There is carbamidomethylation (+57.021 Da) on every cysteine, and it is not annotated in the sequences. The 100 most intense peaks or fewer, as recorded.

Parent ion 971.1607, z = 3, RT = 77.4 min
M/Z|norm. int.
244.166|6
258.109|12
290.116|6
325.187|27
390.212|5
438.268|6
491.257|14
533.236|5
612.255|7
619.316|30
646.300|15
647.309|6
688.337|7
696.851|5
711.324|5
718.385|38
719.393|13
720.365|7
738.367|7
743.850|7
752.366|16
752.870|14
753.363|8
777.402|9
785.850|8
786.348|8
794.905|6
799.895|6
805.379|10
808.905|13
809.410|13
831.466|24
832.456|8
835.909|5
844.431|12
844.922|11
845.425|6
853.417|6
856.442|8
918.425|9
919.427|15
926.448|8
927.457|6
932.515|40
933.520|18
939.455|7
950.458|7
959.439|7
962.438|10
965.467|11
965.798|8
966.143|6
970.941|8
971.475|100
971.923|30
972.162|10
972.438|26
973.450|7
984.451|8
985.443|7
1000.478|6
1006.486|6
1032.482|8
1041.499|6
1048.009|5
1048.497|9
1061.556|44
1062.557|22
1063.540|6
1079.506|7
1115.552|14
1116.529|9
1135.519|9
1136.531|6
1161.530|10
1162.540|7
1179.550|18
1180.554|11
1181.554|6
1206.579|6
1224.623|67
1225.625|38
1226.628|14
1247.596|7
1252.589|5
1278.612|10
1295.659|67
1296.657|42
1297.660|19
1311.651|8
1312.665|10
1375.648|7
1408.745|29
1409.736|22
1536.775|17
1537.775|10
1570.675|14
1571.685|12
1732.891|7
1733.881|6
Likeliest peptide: AAM[Oxidation]KDSGKWSTPVQIAYETLVQTTNR
Match probability: 0.99
Precursor mass error: +2.0 ppm
Explained intensity: 55%
Bonds covered: 15 of 25
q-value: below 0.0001
Source protein: Uncharacterized protein (Esi_0223_0035, D7FRY6)
Precursor neutral mass: 2910.460 Da
Residues the ladder does not order: A1-M3, K4-D5, S6-K8, W9-T11, P12-V13, T24-R26
Peak labels: 1224.623 y10, 1295.659 y11, 1061.556 y9, 1296.657 y11 isotope, 932.515 y8, 718.385 y6, 1225.625 y10 isotope, 619.316 y5, 1408.745 y12, 325.187 int. PVQ, 831.466 y7, 1062.557 y9 isotope, 1409.736 y12 isotope, 1297.660 y11 2nd isotope, 933.520 y8 isotope, 1179.550 b11, 752.366 b14++, 1115.552 b11-CH4SO, 1226.628 y10 2nd isotope, 491.257 y4, 752.870 b14++ isotope, 719.393 y6 isotope, 809.410 b15++ isotope, 808.905 b15++, 844.431 b16++, 1180.554 b11 isotope, 1161.530 b11-H2O, 805.379 b8, 1032.482 b19-NH3++, 1162.540 b11-H2O isotope, 688.337 b13++, 743.850 b14-NH3++, 438.268 int. PVQI, 799.895 b15-H2O++, 290.116 b3, 1181.554 b11 2nd isotope, 533.236 b5, 835.909 b16-NH3++, 390.212 y3

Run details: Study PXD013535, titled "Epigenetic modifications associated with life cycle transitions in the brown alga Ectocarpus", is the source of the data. Sample from Ectocarpus siliculosus. Enzyme used for proteolysis: trypsin. The mass spectrometer used was Q Exactive HF-X, with HCD as the fragmentation method.